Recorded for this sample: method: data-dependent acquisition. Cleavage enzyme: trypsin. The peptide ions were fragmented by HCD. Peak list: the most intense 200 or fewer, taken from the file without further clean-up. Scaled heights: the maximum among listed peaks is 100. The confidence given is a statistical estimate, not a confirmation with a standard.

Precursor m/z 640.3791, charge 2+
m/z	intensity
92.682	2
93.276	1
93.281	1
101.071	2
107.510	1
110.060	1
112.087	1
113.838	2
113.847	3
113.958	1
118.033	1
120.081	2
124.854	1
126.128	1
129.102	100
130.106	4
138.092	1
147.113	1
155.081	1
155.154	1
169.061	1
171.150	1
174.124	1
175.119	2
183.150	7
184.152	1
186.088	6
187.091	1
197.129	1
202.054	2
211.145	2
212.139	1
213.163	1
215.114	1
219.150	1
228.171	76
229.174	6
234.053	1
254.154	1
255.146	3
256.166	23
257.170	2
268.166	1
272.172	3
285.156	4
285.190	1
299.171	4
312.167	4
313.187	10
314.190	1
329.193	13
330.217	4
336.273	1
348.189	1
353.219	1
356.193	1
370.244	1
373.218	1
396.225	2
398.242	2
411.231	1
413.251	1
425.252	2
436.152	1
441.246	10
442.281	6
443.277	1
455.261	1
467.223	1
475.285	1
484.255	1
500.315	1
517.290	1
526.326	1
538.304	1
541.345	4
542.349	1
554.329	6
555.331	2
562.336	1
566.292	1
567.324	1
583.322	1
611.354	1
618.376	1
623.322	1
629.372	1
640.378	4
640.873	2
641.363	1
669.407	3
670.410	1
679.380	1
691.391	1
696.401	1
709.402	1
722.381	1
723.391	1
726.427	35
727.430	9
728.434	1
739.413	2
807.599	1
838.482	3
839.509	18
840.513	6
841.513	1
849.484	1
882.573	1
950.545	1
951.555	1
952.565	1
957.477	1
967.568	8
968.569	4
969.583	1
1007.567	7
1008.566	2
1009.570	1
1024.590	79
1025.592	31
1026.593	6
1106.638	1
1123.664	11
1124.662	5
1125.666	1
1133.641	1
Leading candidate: (+57.02)-VVGQLGQVLGPR (confidence 0.85)
Neutral mass: 1278.744 Da
Ion assignments: 175.119 y1; 272.172 y2; 329.193 y3; 442.281 y4; 541.345 y5; 669.407 y6; 726.427 y7; 839.509 y8; 967.568 y9; 1024.590 y10; 1123.664 y11; 562.336 y11++; 256.166 b2; 313.187 b3; 441.246 b4; 554.329 b5; 611.354 b6; 739.413 b7; 838.482 b8; 255.146 y2-NH3; 312.167 y3-NH3; 425.252 y4-NH3; 709.402 y7-NH3; 950.545 y9-NH3; 1007.567 y10-NH3; 1106.638 y11-NH3; 722.381 b7-NH3; 129.102 a1; 228.171 a2; 285.190 a3; 413.251 a4; 640.378 p++; 155.081 internal GP; 186.088 internal GQ; 268.166 internal LGP; 285.156 internal VGQ; 299.171 internal GQL; 356.193 internal GQLG; 398.242 internal VGQL; 101.071 Q immonium; 112.087 R-NH3 immonium; 130.106 a1 13C; 187.091 internal GQ 13C; 229.174 a2 13C; 257.170 b2 13C; 314.190 b3 13C; 542.349 y5 13C; 555.331 b5 13C; 640.873 p++ 13C; 670.410 y6 13C; 723.391 b7-NH3 13C; 727.430 y7 13C; 728.434 y7 13C2; 840.513 y8 13C; 841.513 y8 13C2; 951.555 y9-NH3 13C; 968.569 y9 13C; 1008.566 y10-NH3 13C; 1009.570 y10-NH3 13C2; 1025.592 y10 13C; 1026.593 y10 13C2; 1124.662 y11 13C; 1125.666 y11 13C2